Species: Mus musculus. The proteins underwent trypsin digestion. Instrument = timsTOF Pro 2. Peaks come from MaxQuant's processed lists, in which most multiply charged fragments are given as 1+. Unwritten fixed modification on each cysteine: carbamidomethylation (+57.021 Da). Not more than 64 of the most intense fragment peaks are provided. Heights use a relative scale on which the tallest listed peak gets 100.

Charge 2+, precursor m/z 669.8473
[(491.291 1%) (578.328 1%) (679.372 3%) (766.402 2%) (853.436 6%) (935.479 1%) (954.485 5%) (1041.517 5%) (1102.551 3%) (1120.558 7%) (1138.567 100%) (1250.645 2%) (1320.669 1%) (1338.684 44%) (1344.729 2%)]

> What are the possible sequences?
SLPSTSSTSSTKR
Estimated probability: 0.99

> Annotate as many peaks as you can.
491.291 y4, 578.328 y5, 679.372 y6, 766.402 y7, 853.436 y8, 954.485 y9, 1041.517 y10, 1120.558 y11-H2O, 1138.567 y11, 1338.684 p

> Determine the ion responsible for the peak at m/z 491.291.
You are looking at y4 at m/z 491.291, which corresponds to the last 4 residues (STKR), charge 1+.